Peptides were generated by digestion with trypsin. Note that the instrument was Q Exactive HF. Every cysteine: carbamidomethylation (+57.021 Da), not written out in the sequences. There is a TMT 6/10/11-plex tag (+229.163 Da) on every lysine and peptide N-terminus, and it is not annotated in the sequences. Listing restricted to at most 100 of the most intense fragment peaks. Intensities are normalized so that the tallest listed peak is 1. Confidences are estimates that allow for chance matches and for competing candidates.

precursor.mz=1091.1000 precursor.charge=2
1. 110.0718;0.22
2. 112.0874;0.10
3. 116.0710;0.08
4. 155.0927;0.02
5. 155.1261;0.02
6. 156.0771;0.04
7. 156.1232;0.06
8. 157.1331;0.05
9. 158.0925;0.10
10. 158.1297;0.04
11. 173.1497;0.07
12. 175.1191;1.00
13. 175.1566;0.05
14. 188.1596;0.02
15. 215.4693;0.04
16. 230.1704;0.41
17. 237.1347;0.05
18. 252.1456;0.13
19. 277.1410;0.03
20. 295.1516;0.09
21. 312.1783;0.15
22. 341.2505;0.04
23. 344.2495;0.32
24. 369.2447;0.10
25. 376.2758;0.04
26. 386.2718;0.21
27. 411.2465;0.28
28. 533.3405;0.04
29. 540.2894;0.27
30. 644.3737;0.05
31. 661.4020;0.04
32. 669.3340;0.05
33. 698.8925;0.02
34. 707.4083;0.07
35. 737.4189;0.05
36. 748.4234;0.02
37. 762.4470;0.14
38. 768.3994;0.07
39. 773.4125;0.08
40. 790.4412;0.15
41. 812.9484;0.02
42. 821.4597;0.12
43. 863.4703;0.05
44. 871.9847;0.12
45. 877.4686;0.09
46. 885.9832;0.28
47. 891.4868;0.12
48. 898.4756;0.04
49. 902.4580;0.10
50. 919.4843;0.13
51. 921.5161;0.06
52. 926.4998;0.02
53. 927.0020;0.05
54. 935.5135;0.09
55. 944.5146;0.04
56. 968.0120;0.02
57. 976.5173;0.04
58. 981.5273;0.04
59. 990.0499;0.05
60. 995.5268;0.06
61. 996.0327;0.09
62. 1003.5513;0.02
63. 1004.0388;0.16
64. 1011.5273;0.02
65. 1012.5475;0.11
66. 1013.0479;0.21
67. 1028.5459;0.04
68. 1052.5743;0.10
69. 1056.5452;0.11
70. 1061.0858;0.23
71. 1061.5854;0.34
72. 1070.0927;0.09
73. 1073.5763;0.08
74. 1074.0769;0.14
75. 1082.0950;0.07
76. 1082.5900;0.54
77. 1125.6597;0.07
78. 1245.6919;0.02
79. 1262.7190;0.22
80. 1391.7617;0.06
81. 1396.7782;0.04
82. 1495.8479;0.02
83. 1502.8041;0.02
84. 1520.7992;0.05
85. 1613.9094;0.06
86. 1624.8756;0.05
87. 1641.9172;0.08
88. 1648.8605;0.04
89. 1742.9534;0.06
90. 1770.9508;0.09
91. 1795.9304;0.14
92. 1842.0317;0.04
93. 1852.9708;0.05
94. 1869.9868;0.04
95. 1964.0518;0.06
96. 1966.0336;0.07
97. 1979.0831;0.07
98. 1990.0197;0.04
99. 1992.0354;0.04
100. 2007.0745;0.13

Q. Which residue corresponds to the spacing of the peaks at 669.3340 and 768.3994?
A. The gap equals 99.0654 and corresponds to valine (V), which has a residue mass of 99.0684.

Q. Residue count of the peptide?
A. Number of residues: 13.

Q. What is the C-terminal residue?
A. Arginine [R].

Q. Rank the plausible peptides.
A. RFQEEHKVEEVHR
How sure: 0.99

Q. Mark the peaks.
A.
175.12 y1
1082.59 precursor-17(2+)
230.17 cleaved tag
885.98 b10(2+)
411.25 y3
540.29 y4
110.07 immonium H
1262.72 y8
386.27 b1
1004.04 b12(2+)
312.18 y2
790.44 b4
1795.93 y12
762.45 a4
919.48 b5
2007.07 b12
821.46 b9(2+)
891.49 a5
1056.55 b6
158.09 y1-17
902.46 b5-17
112.09 immonium R-17
935.51 b11(2+)
877.47 b10-17(2+)
996.03 b12-17(2+) isotope
1770.95 b10
295.15 y2-17
773.41 b4-17
1641.92 b9
768.40 y6
707.41 b7(2+)
1082.10 precursor-18(2+)
1979.08 a12
1125.66 y7
1391.76 y9
995.53 b12-17(2+)
1613.91 a9
1742.95 a10
669.33 y5
644.37 b3-17
1520.80 y10
927.00 b11-17(2+)
237.13 int. VH
1624.88 b9-17
661.40 b3
533.34 b2
1648.86 y11
1028.55 a6
898.48 y12(2+)
1396.78 b7-17
1245.69 y8-17
1495.85 b8-17
812.95 b9-17(2+)
1502.80 y10-18
698.89 b7-17(2+)
748.42 b8-17(2+)

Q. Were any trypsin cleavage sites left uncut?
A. 2 (after R1 and K7).